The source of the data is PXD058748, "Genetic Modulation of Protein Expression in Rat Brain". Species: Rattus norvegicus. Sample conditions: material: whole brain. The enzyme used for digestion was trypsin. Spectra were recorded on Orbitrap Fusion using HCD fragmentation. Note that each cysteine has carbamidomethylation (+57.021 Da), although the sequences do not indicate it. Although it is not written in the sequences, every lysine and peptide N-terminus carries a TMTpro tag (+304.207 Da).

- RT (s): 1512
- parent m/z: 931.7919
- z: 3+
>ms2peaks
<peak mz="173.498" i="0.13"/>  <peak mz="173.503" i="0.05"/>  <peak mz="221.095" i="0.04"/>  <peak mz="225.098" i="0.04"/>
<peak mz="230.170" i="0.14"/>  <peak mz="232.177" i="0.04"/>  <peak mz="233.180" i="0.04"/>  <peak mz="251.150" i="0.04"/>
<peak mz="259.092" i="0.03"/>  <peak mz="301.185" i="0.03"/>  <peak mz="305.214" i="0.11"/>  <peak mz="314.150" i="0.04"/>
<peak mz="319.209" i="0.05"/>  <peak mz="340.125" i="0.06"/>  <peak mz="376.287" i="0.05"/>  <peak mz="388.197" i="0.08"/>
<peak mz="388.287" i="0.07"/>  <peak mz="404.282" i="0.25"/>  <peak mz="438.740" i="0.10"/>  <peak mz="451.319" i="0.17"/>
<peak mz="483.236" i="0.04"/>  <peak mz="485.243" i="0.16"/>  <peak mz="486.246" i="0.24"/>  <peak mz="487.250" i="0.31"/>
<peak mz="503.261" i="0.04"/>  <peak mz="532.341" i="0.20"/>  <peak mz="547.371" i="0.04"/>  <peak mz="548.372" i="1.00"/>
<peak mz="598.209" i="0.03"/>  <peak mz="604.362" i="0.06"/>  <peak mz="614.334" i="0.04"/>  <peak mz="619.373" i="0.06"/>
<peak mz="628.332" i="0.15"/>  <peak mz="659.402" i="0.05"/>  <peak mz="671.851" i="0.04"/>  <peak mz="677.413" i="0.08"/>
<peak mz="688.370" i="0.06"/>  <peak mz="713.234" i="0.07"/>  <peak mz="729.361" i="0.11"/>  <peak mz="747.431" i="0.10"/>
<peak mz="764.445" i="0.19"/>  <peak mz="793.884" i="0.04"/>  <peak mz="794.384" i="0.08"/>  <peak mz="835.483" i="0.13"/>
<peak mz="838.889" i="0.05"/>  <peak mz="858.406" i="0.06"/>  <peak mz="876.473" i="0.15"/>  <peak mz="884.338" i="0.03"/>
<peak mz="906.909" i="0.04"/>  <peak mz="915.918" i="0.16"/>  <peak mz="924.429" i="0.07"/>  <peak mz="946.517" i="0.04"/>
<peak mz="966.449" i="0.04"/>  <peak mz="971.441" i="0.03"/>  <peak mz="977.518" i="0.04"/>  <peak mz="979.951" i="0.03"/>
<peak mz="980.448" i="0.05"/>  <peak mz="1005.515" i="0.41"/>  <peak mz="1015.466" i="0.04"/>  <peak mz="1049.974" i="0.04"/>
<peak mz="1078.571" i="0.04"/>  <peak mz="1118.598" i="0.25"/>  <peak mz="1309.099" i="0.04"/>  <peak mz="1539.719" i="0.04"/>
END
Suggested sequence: VQSQEEIHSDEEDQASEPK 0.99
Matched intensity: 66%
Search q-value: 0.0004
Stretches of unproven order: none
Marked peaks: y2 = 548.37; b6 = 1005.52; b7 = 1118.60; b1 = 404.28; b2 = 532.34; y4 = 764.45; y1 = 451.32; b13(2+) = 915.92; b5 = 876.47; b8(2+) = 628.33; y5 = 835.48; whole tag = 305.21; b10(2+) = 729.36; b4 = 747.43; y3 = 677.41; internal HSD = 340.13; b3 = 619.37; b12(2+) = 858.41; b14(2+) isotope = 980.45; y3-18 = 659.40; a1 = 376.29; y7 = 1078.57; a6 = 977.52; b13-18(2+) = 906.91; y6-17 = 946.52; b16-18(2+) = 1049.97; b11(2+) = 793.88; internal HS = 225.10; internal IH = 251.15; b9(2+) = 671.85; b15(2+) = 1015.47; b14(2+) = 979.95; internal EE = 259.09; b14-17(2+) = 971.44